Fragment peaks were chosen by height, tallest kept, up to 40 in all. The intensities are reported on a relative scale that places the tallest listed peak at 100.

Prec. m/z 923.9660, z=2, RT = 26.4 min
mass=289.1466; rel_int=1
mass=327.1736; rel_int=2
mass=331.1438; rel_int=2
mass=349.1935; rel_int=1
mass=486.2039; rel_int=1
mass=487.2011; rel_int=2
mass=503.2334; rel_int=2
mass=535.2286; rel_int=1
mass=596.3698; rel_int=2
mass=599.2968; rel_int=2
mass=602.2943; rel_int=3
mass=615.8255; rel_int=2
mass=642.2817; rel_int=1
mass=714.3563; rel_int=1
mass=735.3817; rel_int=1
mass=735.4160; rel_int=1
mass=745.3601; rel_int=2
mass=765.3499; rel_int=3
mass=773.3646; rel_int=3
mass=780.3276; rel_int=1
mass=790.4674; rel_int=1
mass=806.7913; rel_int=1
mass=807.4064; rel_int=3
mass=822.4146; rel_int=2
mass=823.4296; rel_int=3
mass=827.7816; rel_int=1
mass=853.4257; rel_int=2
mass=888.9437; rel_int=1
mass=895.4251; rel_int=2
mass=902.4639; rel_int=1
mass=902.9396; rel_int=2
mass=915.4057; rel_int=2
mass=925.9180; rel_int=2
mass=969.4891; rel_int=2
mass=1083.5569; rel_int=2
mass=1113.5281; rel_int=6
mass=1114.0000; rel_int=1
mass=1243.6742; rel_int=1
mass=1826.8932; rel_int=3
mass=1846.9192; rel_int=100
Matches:
1. AMDK(cam)VGNEGVITVEEAK	0.30
2. (cam)-AMDKVGNEGVITVEEAK	0.05
Localization is not certain.
Peak assignments for the leading candidate: 503.2334 is b4+; 602.2943 is b5+; 773.3646 is b7+; 486.2039 is b4-NH3+; 642.2817 is b6-NH3+; 1846.9192 is p+

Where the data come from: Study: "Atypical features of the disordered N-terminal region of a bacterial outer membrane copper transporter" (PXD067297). The sample analysed here came from Caulobacter vibrioides NA1000. Protease used: trypsin. Spectra from timsTOF Pro.